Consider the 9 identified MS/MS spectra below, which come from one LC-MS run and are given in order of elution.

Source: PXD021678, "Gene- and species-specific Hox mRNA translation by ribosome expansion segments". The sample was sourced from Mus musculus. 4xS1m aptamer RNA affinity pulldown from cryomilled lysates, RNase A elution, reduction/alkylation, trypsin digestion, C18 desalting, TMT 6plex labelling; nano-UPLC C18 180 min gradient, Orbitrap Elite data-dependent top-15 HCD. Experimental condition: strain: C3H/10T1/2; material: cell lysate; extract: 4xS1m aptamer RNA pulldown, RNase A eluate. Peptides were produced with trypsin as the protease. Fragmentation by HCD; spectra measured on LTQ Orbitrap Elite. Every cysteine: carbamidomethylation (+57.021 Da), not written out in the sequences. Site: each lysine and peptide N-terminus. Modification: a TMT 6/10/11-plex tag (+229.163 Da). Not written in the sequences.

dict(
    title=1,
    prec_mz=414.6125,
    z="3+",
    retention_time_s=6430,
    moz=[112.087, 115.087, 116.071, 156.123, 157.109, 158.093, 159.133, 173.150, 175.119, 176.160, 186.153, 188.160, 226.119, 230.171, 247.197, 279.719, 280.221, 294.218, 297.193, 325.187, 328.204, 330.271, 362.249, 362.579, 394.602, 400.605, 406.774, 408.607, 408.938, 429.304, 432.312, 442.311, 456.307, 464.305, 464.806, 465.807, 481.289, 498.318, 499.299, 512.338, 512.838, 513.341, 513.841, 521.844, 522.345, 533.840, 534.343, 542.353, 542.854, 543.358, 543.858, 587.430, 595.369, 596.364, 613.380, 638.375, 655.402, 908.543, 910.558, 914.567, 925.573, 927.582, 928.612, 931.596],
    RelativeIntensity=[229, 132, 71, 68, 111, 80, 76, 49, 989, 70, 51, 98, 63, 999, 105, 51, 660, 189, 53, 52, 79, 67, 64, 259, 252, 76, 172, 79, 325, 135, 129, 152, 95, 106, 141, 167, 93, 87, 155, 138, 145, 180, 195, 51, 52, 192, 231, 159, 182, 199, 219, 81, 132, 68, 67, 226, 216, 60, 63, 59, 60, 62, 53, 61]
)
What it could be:
- KPAGVRR - 85%
Peaks accounted for: immonium R-NH3 = 112.087; y1-H2O = 157.109; y1-NH3 = 158.093; y1 = 175.119; int PAG = 226.119; intact tag = 230.171; b1++ = 294.218; int PAGV = 325.187; y6++ = 328.204; b4++ = 406.774; precursor-H2O+++ = 408.607; precursor-NH3+++ = 408.938; b5++ = 456.307; int PAGVR = 481.289; b1 = 587.430; y6-NH3 = 638.375; y6 = 655.402

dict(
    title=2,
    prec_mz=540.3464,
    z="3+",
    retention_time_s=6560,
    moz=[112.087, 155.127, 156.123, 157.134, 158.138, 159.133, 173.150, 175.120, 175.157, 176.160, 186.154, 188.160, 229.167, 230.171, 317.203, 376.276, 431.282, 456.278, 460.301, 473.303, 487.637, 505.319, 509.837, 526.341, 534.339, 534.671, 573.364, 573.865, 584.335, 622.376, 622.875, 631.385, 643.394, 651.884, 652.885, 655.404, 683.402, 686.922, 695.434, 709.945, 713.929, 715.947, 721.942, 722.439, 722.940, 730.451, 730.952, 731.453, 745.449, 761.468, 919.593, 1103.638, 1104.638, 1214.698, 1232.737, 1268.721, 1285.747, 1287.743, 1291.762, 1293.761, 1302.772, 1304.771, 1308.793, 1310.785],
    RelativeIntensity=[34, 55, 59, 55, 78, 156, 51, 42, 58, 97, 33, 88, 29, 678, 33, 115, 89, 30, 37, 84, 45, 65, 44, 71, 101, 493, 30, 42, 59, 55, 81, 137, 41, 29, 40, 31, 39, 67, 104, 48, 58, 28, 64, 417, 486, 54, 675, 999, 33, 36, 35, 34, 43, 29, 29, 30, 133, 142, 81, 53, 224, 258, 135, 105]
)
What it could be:
- SRQVGKEK - 99%
Peaks accounted for: immonium R-NH3 = 112.087; intact tag = 230.171; b1 = 317.203; y1 = 376.276; b2-NH3 = 456.278; y4++ = 460.301; b2 = 473.303; y2 = 505.319; y5++ = 509.837; precursor-H2O+++ = 534.339; precursor-NH3+++ = 534.671; a3 = 573.364; y6++ = 573.865; b3-NH3 = 584.335; b7++ = 622.376; b7++ 13C = 622.875; y7-NH3++ = 643.394; b4-NH3 = 683.402; y4 = 919.593

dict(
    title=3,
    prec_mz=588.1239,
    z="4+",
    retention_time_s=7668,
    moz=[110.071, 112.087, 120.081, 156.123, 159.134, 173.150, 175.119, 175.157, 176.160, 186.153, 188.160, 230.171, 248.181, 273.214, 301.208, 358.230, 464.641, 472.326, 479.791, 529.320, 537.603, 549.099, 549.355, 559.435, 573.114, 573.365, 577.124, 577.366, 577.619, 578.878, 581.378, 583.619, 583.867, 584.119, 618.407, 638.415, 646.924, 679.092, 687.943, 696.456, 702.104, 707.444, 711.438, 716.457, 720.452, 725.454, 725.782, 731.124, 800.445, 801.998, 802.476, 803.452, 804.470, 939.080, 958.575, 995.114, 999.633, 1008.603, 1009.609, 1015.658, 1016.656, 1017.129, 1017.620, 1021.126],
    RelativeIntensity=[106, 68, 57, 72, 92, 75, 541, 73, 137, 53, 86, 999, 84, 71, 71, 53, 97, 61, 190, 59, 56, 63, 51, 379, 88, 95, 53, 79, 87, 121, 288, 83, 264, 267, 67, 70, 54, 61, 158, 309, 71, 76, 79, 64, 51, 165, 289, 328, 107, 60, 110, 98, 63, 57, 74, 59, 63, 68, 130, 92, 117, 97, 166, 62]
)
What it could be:
- AAGKGDVPTKRPPVLR - 90%
Peaks accounted for: immonium R-NH3 = 112.087; y1 = 175.119; intact tag = 230.171; a1 = 273.214; b1 = 301.208; y10+++ = 464.641; b6++ = 479.791; b7++ = 529.320; y5 = 581.378; precursor-H2O++++ = 583.619; precursor-NH3++++ = 583.867; precursor-NH3++++ 13C = 584.119; y9-NH3++ = 638.415; y9++ = 646.924; y10-NH3++ = 687.943; y10++ = 696.456; y6-NH3 = 720.452; b6 = 958.575

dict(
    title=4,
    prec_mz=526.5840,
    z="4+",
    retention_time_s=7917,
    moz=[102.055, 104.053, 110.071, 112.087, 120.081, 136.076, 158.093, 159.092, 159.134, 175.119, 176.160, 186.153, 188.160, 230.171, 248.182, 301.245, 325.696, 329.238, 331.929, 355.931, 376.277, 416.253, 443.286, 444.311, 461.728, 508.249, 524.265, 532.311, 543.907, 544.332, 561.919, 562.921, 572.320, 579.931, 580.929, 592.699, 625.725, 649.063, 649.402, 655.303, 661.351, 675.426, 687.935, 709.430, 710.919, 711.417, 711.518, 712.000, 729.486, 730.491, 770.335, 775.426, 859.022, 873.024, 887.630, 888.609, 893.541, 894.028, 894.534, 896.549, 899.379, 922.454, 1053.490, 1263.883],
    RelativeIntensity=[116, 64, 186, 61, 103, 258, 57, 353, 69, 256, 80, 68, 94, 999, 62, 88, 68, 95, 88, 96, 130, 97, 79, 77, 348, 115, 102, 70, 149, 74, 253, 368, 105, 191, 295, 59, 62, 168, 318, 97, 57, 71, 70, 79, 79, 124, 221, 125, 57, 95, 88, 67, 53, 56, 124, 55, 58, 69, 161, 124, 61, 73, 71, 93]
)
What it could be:
- VNEWKTPGKK - 90%
Peaks accounted for: immonium E = 102.055; immonium W = 159.092; intact tag = 230.171; a1 = 301.245; b1 = 329.238; y1 = 376.277; b2 = 443.286; y4++ = 444.311; a3 = 544.332; b3 = 572.320

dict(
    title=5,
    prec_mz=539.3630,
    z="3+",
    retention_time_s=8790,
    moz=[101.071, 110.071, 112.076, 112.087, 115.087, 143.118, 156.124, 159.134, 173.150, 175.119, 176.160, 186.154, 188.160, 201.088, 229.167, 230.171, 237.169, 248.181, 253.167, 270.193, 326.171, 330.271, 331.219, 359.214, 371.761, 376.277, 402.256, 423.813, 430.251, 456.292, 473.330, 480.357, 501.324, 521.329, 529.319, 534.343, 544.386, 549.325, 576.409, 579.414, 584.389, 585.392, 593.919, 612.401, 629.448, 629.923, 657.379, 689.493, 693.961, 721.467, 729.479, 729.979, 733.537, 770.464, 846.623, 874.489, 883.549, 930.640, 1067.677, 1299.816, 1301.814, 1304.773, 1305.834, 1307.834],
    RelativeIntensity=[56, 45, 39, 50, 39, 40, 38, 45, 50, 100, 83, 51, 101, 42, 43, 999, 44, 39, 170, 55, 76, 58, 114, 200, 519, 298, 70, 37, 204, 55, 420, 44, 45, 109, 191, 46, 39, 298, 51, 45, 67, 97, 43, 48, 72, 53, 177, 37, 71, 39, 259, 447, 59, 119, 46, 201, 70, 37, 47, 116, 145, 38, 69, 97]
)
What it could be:
- EAVQLLKK - 99%
Peaks accounted for: immonium Q = 101.071; intact tag = 230.171; a1 = 331.219; b1 = 359.214; y1 = 376.277; a2 = 402.256; y3++ = 423.813; b2 = 430.251; y4++ = 480.357; a3 = 501.324; b3 = 529.319; y5++ = 544.386; y6++ = 593.919; b4 = 657.379; y2 = 733.537; b5 = 770.464; y3 = 846.623; b6 = 883.549

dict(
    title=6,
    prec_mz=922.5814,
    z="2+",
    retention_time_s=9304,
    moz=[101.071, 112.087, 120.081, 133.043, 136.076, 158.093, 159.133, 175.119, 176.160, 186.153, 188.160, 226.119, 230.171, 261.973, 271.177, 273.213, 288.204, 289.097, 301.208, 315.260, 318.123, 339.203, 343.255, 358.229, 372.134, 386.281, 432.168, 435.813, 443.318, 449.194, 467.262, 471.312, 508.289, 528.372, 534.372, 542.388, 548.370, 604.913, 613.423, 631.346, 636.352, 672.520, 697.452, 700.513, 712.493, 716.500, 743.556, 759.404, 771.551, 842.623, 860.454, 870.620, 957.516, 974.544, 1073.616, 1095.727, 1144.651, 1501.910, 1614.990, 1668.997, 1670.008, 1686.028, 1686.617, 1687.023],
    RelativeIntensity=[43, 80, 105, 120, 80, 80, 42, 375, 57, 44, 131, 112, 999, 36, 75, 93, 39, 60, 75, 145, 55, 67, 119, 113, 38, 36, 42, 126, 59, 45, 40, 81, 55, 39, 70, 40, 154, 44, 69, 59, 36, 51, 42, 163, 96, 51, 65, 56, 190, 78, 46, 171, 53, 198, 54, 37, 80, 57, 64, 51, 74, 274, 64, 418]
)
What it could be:
- IKAVPQLQGYLR - 99%
Peaks accounted for: immonium Q = 101.071; immonium R-NH3 = 112.087; immonium Y = 136.076; y1-NH3 = 158.093; y1 = 175.119; intact tag = 230.171; y2-NH3 = 271.177; y2 = 288.204; a1 = 315.260; int PQL = 339.203; b1 = 343.255; int PQLQ = 467.262; y4 = 508.289; int KAV = 528.372; b6++ = 548.370; b7++ = 604.913; y5 = 636.352; a2 = 672.520; b9++ = 697.452; b2 = 700.513; a3 = 743.556; b3 = 771.551; a4 = 842.623; b4 = 870.620; y8-NH3 = 957.516; y8 = 974.544; y9 = 1073.616; b6 = 1095.727; y10 = 1144.651; y11 = 1501.910

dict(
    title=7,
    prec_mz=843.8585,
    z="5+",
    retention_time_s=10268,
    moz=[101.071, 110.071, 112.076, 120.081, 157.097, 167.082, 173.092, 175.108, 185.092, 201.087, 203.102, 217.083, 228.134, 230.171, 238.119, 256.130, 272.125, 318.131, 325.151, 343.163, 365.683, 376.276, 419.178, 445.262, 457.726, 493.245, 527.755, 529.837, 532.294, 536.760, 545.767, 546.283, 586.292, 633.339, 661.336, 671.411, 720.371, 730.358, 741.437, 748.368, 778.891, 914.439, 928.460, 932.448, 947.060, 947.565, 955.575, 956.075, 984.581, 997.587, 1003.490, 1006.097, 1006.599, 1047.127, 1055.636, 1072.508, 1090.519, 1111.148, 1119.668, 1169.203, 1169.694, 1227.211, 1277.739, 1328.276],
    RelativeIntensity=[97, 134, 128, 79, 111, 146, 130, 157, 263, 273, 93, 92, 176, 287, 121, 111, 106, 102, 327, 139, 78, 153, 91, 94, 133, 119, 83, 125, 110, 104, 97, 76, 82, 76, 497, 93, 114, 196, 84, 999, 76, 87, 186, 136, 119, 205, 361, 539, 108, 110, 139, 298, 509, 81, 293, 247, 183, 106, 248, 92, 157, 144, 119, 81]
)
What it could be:
- GSASESPSASVAEATTTDVQVTPTALLQLDREQIRK - 90%
Peaks accounted for: immonium Q = 101.071; int SP-CO = 157.097; int SP-H2O = 167.082; int AT = 173.092; int TT-CO = 175.108; int SP = 185.092; int AE = 201.087; int TT = 203.102; int SE = 217.083; int VQ = 228.134; intact tag = 230.171; int PSA-H2O = 238.119; int PSA = 256.130; int SPS = 272.125; int TTD = 318.131; int DVQ = 343.163; y1 = 376.276; int TTTD = 419.178; b3 = 445.262; y6++ = 529.837; b4 = 532.294; a5 = 633.339; b5 = 661.336; a6 = 720.371; b6-H2O = 730.358; b6 = 748.368; b8-H2O = 914.439; b8 = 932.448; y14-NH3++ = 947.060; y14-NH3++ 13C = 947.565; y14++ = 955.575; y14++ 13C = 956.075; y15-NH3++ = 997.587; b9 = 1003.490; y15++ = 1006.097; y15++ 13C = 1006.599; y16-NH3++ = 1047.127; y16++ = 1055.636; b10-H2O = 1072.508; b10 = 1090.519; y17-NH3++ = 1111.148; y17++ = 1119.668; y18++ = 1169.203; y18++ 13C = 1169.694

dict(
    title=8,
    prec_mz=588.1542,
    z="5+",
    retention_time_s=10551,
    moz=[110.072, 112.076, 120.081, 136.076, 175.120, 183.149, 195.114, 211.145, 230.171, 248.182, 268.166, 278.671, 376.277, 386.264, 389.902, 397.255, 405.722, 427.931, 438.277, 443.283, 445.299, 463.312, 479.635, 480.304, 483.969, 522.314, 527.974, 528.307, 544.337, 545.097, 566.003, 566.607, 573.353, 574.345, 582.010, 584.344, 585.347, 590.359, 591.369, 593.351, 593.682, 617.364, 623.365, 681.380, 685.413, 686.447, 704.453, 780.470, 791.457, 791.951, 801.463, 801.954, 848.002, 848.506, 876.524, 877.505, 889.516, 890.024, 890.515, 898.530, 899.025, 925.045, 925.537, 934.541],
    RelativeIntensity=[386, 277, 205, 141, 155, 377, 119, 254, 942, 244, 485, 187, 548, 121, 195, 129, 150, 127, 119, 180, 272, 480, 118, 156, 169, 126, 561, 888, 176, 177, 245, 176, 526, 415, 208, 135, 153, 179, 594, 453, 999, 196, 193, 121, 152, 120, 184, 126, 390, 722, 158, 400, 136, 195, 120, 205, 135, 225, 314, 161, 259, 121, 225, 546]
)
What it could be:
- TVNHEKLSVDLTAPLGVLQSK - 99%
Peaks accounted for: immonium H = 110.072; intact tag = 230.171; int PLG = 268.166; y1 = 376.277; b6+++ = 389.902; b5++ = 405.722; y2-H2O = 445.299; y2 = 463.312; b10+++ = 527.974; b10+++ 13C = 528.307; b3 = 544.337; y3-H2O = 573.353; y3-NH3 = 574.345; b6++ = 584.344; y3 = 591.369; b4 = 681.380; y4-H2O = 686.447; y4 = 704.453; b10++ = 791.457; b11++ = 848.002; b11++ 13C = 848.506; y15-H2O++ = 876.524; b12-H2O++ = 889.516; b12-NH3++ = 890.024; b12++ = 898.530; b12++ 13C = 899.025; b13-H2O++ = 925.045; b13-NH3++ = 925.537

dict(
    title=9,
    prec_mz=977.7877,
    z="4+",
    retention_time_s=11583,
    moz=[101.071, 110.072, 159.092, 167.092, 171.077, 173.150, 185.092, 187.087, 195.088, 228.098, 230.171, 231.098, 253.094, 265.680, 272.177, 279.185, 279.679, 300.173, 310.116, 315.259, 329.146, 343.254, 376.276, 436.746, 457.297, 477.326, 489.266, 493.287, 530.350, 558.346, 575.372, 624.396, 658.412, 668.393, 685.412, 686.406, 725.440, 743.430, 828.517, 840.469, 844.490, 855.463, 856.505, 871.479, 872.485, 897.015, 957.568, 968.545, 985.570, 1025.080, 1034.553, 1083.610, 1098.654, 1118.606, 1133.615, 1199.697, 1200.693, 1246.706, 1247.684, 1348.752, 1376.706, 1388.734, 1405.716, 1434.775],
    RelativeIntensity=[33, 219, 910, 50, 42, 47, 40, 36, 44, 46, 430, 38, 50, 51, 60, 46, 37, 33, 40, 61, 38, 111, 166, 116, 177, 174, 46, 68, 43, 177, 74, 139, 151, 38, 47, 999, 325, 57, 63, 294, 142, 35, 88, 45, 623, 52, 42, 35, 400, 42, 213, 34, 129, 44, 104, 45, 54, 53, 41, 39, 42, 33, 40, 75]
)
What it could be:
- INTQWLLTSGTTEANAWKSTLVGHDTFTK - 99%
Peaks accounted for: immonium Q = 101.071; immonium H = 110.072; immonium W = 159.092; int GH-CO = 167.092; int GH = 195.088; intact tag = 230.171; int TE = 231.098; int HD = 253.094; int WL-CO = 272.177; int WL = 300.173; int GHD = 310.116; a1 = 315.259; b1 = 343.254; y1 = 376.276; b2 = 457.297; y2 = 477.326; y6++ = 489.266; a3 = 530.350; b3 = 558.346; y3 = 624.396; a4 = 658.412; b4-H2O = 668.393; b4 = 686.406; y4 = 725.440; y5 = 840.469; a5 = 844.490; b5-NH3 = 855.463; b5 = 872.485; a6 = 957.568; b6-NH3 = 968.545; b6 = 985.570; y14++ = 1025.080; y7 = 1034.553; b7 = 1098.654; y8 = 1133.615; b8 = 1199.697; b8 13C = 1200.693; y9 = 1246.706; y11 = 1434.775